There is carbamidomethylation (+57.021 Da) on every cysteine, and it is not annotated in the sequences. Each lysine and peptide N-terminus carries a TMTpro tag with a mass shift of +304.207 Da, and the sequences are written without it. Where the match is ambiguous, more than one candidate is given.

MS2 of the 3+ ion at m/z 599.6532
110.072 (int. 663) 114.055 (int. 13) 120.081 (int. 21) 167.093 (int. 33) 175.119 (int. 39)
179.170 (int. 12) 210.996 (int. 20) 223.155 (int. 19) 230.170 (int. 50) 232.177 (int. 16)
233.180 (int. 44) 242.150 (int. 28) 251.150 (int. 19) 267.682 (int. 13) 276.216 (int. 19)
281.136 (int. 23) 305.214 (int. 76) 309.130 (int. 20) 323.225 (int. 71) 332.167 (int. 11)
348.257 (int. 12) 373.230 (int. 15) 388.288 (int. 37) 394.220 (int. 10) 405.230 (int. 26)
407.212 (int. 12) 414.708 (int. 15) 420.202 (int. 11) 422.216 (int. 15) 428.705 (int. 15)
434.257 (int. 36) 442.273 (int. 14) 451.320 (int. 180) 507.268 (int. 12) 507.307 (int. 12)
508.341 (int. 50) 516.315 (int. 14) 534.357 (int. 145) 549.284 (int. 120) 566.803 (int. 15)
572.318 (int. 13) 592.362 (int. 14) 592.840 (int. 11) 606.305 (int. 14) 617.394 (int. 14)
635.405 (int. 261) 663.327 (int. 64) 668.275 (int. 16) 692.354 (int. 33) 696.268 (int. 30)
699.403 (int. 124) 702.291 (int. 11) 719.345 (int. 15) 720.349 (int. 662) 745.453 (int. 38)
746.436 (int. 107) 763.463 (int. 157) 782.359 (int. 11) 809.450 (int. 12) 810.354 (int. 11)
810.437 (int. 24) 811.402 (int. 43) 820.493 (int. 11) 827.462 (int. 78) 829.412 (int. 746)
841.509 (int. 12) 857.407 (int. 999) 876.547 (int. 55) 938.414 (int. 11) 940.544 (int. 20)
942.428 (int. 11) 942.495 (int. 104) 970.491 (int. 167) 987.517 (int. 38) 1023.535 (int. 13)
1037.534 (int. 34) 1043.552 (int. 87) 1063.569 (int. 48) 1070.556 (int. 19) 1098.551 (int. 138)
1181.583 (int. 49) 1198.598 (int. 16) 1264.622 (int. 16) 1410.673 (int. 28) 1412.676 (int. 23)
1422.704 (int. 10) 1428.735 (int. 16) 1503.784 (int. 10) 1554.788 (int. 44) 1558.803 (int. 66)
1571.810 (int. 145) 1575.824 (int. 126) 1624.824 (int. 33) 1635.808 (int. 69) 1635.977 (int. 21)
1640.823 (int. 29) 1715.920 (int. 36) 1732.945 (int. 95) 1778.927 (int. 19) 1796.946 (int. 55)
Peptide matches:
  EDGGGHIQTM(+15.99)K - 99%
Explained intensity: 72%
Cleavages seen: 9 of 10
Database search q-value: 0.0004
Protein match: Multiple coagulation factor deficiency protein 2 isoform X1 (MCFD2, A0A9F2WCW2)
Location: 180-190
Precursor neutral mass: 1795.938 Da
Residues whose order the peaks leave open: T9-M10
Fragment annotation: 110.072 imm H; 223.155 int. HI-CO; 242.150 int. IQ; 251.150 int. HI; 305.214 intact tag; 309.130 int. GGGH; 405.230 y4-H2O(2+); 420.202 b6-H2O(2+); 434.257 b1; 451.320 y1; 534.357 y2-CH4SO; 549.284 b2; 606.305 b3; 635.405 y3-CH4SO; 663.327 b4; 692.354 a5; 699.403 y3; 720.349 b5; 763.463 y4-CH4SO; 809.450 y4-H2O; 810.437 y4-NH3; 827.462 y4; 829.412 a6; 857.407 b6; 876.547 y5-CH4SO; 940.544 y5; 942.495 a7; 970.491 b7; 1070.556 a8; 1098.551 b8; 1181.583 b9-H2O; 1796.946 precursor

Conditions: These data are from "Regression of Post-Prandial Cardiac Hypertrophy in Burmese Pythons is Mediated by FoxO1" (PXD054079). Origin (species): Python bivittatus. The digest was prepared with trypsin. Analysis was carried out on Q Exactive HF-X. The peak lists were processed by MaxQuant, which moves fragments of known charge to their 1+ m/z.